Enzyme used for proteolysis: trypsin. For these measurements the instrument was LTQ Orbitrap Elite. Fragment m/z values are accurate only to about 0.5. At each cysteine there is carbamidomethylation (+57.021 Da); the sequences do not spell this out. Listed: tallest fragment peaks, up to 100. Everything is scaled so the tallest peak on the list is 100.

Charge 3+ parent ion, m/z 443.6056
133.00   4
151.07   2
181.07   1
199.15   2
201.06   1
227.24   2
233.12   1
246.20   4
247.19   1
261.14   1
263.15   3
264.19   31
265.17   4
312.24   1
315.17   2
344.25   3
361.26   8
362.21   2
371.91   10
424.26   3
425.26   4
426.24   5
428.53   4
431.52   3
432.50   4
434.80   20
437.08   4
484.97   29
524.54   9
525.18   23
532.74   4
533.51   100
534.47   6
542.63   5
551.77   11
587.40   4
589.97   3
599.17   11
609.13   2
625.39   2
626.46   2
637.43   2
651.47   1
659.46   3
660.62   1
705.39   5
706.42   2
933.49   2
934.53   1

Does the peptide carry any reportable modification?
Yes. What should be reported: a SILAC label on K1 and a SILAC label on K11.

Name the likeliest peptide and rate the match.
K[+4.0251]LDPELHLDIK[+4.0251]
Est. probability: 99%

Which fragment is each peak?
264.19,y2+
344.25,b3-NH3+
361.26,b3+
371.91,y6++
484.97,y8++
524.54,b9-H2O++
525.18,b9-NH3++
533.51,b9++
542.63,y9++
587.40,b5+
599.17,y10++

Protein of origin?
Interleukin enhancer-binding factor 2 (ILF2, Q12905), residues 186 to 196.

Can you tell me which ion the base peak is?
The peak at m/z 533.51 is b9++: the first 9 residues (KLDPELHLD), charge 2+.